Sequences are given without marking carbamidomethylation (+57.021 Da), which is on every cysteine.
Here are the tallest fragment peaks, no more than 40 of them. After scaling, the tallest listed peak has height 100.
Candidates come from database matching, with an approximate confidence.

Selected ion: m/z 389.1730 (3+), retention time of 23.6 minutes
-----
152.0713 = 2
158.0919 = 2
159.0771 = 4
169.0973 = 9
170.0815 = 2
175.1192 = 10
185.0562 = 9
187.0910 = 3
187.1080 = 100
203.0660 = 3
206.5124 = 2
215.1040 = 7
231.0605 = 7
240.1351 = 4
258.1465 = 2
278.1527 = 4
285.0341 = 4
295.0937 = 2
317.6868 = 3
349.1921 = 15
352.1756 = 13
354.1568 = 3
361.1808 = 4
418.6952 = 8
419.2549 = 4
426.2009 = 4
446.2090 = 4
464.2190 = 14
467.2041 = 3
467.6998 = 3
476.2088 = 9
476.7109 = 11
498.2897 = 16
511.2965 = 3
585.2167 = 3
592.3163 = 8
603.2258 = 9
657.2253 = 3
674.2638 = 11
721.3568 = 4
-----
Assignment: DVDDEKDAMK
Estimated probability: 99%
PTMs: none | Elemental formula: C46H76N12O21S | Monoisotopic mass: 1164.4969 Da | Precursor error: +0.3 ppm | Intensity explained: 67% | From protein: Small ribosomal subunit protein bS1 (rpsA, Q9HZ71) | Position in protein: 523-532 | Species: Pseudomonas aeruginosa | Measured neutral mass: 1164.497 Da | Stretches of unproven order: D1-V2, M9-K10
Marked peaks:
-----
152.0713 = 2 = ?
158.0919 = 2 = ?
159.0771 = 4 = ?
169.0973 = 9 = ?
170.0815 = 2 = ?
175.1192 = 10 = ?
185.0562 = 9 = ?
187.0910 = 3 = ?
187.1080 = 100 = a2
203.0660 = 3 = internal DD-CO
206.5124 = 2 = ?
215.1040 = 7 = b2
231.0605 = 7 = internal DD
240.1351 = 4 = internal EK-H2O
258.1465 = 2 = internal EK
278.1527 = 4 = y2
285.0341 = 4 = ?
295.0937 = 2 = ?
317.6868 = 3 = ?
349.1921 = 15 = y3
352.1756 = 13 = y6-H2O 2+
354.1568 = 3 = ?
361.1808 = 4 = y6 2+
418.6952 = 8 = y7 2+
419.2549 = 4 = ?
426.2009 = 4 = ?
446.2090 = 4 = y4-H2O
464.2190 = 14 = y4
467.2041 = 3 = y8-H2O 2+
467.6998 = 3 = y8-NH3 2+
476.2088 = 9 = y8 2+
476.7109 = 11 = y8 2+ 13C
498.2897 = 16 = ?
511.2965 = 3 = ?
585.2167 = 3 = ?
592.3163 = 8 = y5
603.2258 = 9 = ?
657.2253 = 3 = ?
674.2638 = 11 = ?
721.3568 = 4 = y6
-----

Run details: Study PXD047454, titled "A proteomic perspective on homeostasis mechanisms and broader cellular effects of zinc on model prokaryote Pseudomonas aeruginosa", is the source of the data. Taxon: Pseudomonas aeruginosa PAO1. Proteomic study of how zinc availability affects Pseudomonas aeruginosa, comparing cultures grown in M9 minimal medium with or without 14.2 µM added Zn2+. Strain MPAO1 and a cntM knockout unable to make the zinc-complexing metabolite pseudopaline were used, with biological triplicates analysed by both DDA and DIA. Protease for the digest: trypsin. Instrument for these spectra: Q Exactive.